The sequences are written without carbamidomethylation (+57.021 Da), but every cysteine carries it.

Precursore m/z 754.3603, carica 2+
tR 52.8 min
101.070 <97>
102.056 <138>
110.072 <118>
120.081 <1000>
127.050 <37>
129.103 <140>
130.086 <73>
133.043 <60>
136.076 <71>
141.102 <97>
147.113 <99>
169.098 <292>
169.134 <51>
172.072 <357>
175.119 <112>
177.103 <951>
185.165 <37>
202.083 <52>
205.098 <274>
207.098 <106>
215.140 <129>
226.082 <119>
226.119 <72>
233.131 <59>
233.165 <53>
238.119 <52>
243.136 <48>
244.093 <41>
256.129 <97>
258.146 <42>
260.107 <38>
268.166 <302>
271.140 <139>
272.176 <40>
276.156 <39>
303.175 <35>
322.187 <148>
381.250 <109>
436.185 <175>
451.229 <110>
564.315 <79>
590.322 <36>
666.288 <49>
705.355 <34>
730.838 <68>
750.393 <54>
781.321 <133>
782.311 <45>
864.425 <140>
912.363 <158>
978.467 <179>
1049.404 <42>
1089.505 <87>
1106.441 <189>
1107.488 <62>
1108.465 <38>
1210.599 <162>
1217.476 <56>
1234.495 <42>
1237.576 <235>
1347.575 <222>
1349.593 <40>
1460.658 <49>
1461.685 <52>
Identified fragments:
- y(1), 175.119
- y(2), 322.187
- y(3), 451.229
- y(4), 564.315
- y(5), 750.393
- y(9), 1237.576
- b(2), 172.072
- b(3), 271.140
- y(8)-NH3, 1089.505
- imm Q, 101.070
- imm E, 102.056
- imm F, 120.081
Ranking:
1) GNVMQNNWIEFR [very strong]
Modifications: none | Molecular formula: C66H98N20O19S | Error: +1.5 ppm | Matched intensity: 31% | Bonds covered: 7 of 11 | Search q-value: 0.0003 | From protein: Outer membrane protein assembly factor BamA (TPE_0344, S5ZS06) | Measured neutral mass: 1506.706 Da
Likely also present: GFENSPAVILQGHMDMVCEK (3+), giving y(1) 147.113, b(2) 205.098, y(2) 276.156, y(3) 436.185, y(6) 781.321, y(7) 912.363, y(9) 1106.441, y(10) 1234.495, y(11) 1347.575, y(12) 1460.658

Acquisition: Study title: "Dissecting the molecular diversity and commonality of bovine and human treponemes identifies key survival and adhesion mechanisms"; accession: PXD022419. Sample details: organism: Treponema pedis; material: cell pellet. The proteins were cleaved with trypsin. The instrument in this experiment was Q Exactive.